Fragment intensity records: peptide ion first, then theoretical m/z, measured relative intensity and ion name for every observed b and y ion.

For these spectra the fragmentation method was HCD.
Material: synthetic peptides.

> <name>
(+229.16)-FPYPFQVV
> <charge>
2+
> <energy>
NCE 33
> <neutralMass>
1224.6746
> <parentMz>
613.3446
m/e|height|Ion
118.086|30|y1
217.155|140|y2
377.239|150|b1
474.291|40|b2
589.334|20|y5
637.355|1000|b3
881.476|310|b5
1009.534|220|b6

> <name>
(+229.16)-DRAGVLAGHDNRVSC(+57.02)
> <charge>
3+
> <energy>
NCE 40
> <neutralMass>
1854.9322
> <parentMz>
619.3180
m/e|height|Ion
179.048|470|y1
251.153|180|b2++
266.081|200|y2
315.182|150|b4++
345.197|160|b1
364.716|200|b5++
421.258|250|b6++
444.193|310|y7++
456.777|220|b7++
472.704|80|y8++
485.288|290|b8++
508.222|60|y9++
553.817|150|b9++
611.331|610|b10++
629.357|80|b4
635.293|1000|y5
668.352|240|b11++
728.425|150|b5
750.320|450|y6
756.378|90|y14++
887.379|100|y7
912.546|70|b7
944.400|300|y8
969.568|160|b8
1015.437|220|y9

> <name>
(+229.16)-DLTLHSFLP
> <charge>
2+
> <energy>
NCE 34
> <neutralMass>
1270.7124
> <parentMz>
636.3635
m/e|height|Ion
116.071|40|y1
229.155|40|y2
345.197|10|b1
405.240|450|b5++
448.756|1000|b6++
458.281|10|b2
522.290|380|b7++
559.329|60|b3
578.832|190|b8++
672.413|250|b4
809.472|40|b5
896.504|30|b6
1043.572|10|b7

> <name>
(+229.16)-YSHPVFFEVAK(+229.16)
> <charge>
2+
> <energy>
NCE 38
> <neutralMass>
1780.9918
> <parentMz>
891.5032
m/e|height|Ion
376.276|790|y1
393.234|710|b1
407.226|40|b5++
447.313|560|y2
480.266|1000|b2
480.761|60|b6++
546.381|340|y3
617.324|850|b3
675.424|230|y4
714.377|110|b4
813.446|160|b5
822.492|270|y5
960.514|110|b6
969.561|310|y6
1068.629|110|y7
1107.583|70|b7
1165.682|510|y8
1236.625|110|b8
1335.693|50|b9
1389.773|40|y10

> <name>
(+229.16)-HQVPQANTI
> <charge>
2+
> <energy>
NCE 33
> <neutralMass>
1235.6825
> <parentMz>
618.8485
m/e|height|Ion
132.102|20|y1
233.150|110|y2
346.208|30|b4++
347.193|20|y3
367.229|70|b1
410.237|270|b5++
445.756|190|b6++
495.288|270|b2
502.777|160|b7++
553.301|100|b8++
594.356|1000|b3
643.341|130|y6
691.409|10|b4
819.467|130|b5
890.505|120|b6
1004.547|50|b7

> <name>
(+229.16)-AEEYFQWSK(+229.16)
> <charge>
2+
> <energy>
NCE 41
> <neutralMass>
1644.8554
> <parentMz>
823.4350
m/e|height|Ion
301.207|400|b1
376.276|320|y1
430.250|580|b2
463.308|410|y2
559.292|1000|b3
649.387|270|y3
722.356|630|b4
777.446|120|y4
869.424|350|b5
924.514|90|y5
997.483|260|b6
1087.577|40|y6
1183.562|30|b7
1216.620|20|y7
1270.594|10|b8
1345.663|20|y8

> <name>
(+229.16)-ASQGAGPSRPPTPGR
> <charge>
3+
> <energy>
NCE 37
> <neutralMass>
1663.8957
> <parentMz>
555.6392
m/e|height|Ion
175.119|303|y1
264.150|18|y5++
301.207|107|b1
312.677|196|y6++
329.193|125|y3
388.239|71|b2
430.241|18|y4
482.770|36|y9++
511.281|54|y10++
516.298|107|b3
521.286|643|b9++
527.294|161|y5
546.799|18|y11++
573.319|339|b4
575.310|89|y12++
624.346|1000|y6
639.339|54|y13++
644.357|286|b5
668.862|286|b12++
682.855|232|y14++
701.378|375|b6
745.899|322|b14++
885.463|71|b8

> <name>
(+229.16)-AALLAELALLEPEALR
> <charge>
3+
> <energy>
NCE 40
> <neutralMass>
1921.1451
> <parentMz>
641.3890
m/e|height|Ion
175.119|200|y1
288.203|30|y2
293.171|30|y5++
301.207|60|b1
359.240|120|y3
372.244|150|b2
485.328|380|b3
488.283|20|y4
585.336|600|y5
598.413|500|b4
669.450|460|b5
714.378|230|y6
798.492|1000|b6
827.462|290|y7
911.576|110|b7
940.546|130|y8
982.613|100|b8
1011.583|120|y9

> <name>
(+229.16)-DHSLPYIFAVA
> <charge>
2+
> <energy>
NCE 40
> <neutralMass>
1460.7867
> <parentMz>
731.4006
m/e|height|Ion
189.123|60|y2
345.197|80|b1
390.216|330|b5++
471.748|340|b6++
482.256|130|b2
528.290|50|b7++
569.288|360|b3
682.372|1000|b4
683.376|380|y6
779.425|40|b5
942.488|200|b6
1055.572|50|b7

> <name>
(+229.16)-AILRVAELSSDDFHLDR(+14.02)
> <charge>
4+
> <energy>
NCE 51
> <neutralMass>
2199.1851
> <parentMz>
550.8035
m/e|height|Ion
189.135|1000|y1
277.656|400|y4++
301.207|280|b1
304.162|310|y2
342.242|170|b4++
391.776|60|b5++
414.291|390|b2
417.246|750|y3
427.295|70|b6++
491.816|340|b7++
527.375|150|b3
548.358|40|b8++
554.305|190|y4
591.874|50|b9++
692.904|50|b11++
701.373|70|y5
750.417|40|b12++

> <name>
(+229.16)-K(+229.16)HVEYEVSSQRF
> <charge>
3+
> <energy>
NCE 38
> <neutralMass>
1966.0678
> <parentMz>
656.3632
m/e|height|Ion
166.086|130|y1
294.218|220|b1++
322.187|40|y2
362.747|1000|b2++
412.281|520|b3++
450.246|40|y3
476.803|600|b4++
537.278|60|y4
558.334|200|b5++
587.428|210|b1
622.856|620|b6++
624.310|180|y5
672.390|220|b7++
715.906|120|b8++
723.378|240|y6
724.487|40|b2
759.422|50|b9++
823.451|50|b10++
852.421|120|y7
1015.484|210|y8
1144.527|230|y9
1243.595|100|y10
1380.654|80|y11

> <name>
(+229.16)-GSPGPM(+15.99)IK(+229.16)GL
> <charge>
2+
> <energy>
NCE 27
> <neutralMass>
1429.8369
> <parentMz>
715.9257
m/e|height|Ion
287.192|130|b1
374.224|1000|b2
471.276|30|b3
528.298|70|b4
529.318|480|y8++
546.381|160|y3
572.833|170|y9++
621.868|660|b8++
650.378|250|b9++
772.386|50|b6
885.470|40|b7
903.553|40|y6
1057.628|330|y8
1144.660|40|y9